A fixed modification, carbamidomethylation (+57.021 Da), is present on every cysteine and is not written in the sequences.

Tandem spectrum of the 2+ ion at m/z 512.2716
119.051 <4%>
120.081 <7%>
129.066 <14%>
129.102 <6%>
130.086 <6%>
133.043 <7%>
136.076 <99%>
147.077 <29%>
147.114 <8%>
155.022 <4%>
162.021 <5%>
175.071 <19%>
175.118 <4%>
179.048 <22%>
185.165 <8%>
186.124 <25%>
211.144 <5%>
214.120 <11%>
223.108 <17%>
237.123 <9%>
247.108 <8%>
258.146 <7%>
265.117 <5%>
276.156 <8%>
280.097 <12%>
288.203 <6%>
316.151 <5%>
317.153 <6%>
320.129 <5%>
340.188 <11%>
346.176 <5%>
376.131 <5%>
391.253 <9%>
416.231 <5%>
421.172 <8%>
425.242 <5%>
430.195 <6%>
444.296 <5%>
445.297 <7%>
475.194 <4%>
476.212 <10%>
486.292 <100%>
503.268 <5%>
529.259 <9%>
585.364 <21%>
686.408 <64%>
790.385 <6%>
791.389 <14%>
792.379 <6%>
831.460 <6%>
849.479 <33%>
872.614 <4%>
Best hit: SSYTVPLEK
Reliability: 99%
Molecular formula: C46H74N10O16; Intensity explained: 66%; Backbone bonds with an ion: 6 of 8; Source protein: Ataxin-2-like protein (ATXN2L, Q8WWM7); Protein positions: 275-283; Organism: Homo sapiens; Termini: one end was not made by the enzyme; Order taken from the database: P6-L7
Peak identities:
119.051 <4%> [?]
120.081 <7%> [?]
129.066 <14%> [?]
129.102 <6%> [y1-H2O]
130.086 <6%> [y1-NH3]
133.043 <7%> [?]
136.076 <99%> [immonium Y]
147.077 <29%> [a2]
147.114 <8%> [y1]
155.022 <4%> [?]
162.021 <5%> [?]
175.071 <19%> [b2]
175.118 <4%> [?]
179.048 <22%> [?]
185.165 <8%> [?]
186.124 <25%> [?]
211.144 <5%> [internal PL]
214.120 <11%> [?]
223.108 <17%> [?]
237.123 <9%> [internal YT-CO]
247.108 <8%> [internal YT-H2O]
258.146 <7%> [y2-H2O]
265.117 <5%> [internal YT]
276.156 <8%> [y2]
280.097 <12%> [?]
288.203 <6%> [?]
316.151 <5%> [?]
317.153 <6%> [?]
320.129 <5%> [b3-H2O]
340.188 <11%> [internal PLE]
346.176 <5%> [?]
376.131 <5%> [?]
391.253 <9%> [?]
416.231 <5%> [y7-H2O²⁺]
421.172 <8%> [b4-H2O]
425.242 <5%> [y7²⁺]
430.195 <6%> [?]
444.296 <5%> [?]
445.297 <7%> [?]
475.194 <4%> [?]
476.212 <10%> [?]
486.292 <100%> [y4]
503.268 <5%> [parent-H2O²⁺]
529.259 <9%> [?]
585.364 <21%> [y5]
686.408 <64%> [y6]
790.385 <6%> [?]
791.389 <14%> [?]
792.379 <6%> [?]
831.460 <6%> [y7-H2O]
849.479 <33%> [y7]
872.614 <4%> [?]

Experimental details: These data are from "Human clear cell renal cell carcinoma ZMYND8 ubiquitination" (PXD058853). The origin of the sample is Homo sapiens. The study asks how the ubiquitin ligase adaptor SPOP modifies ZMYND8 in clear cell renal cell carcinoma and drives mTOR inhibitor resistance. For this dataset, tagged ZMYND8 was co-expressed with ubiquitin and SPOP in 293T cells and immunopurified (anti-HA or anti-Flag) to map ubiquitination sites. Sample details: strain: HEK293T; material: cell lysate immunoprecipitate; genotype: overexpression of tagged ZMYND8, ubiquitin and SPOP. Protease: trypsin. Source instrument: LTQ Orbitrap Elite. Processing: isotope clusters collapsed and converted to charge 1; other peaks left as measured.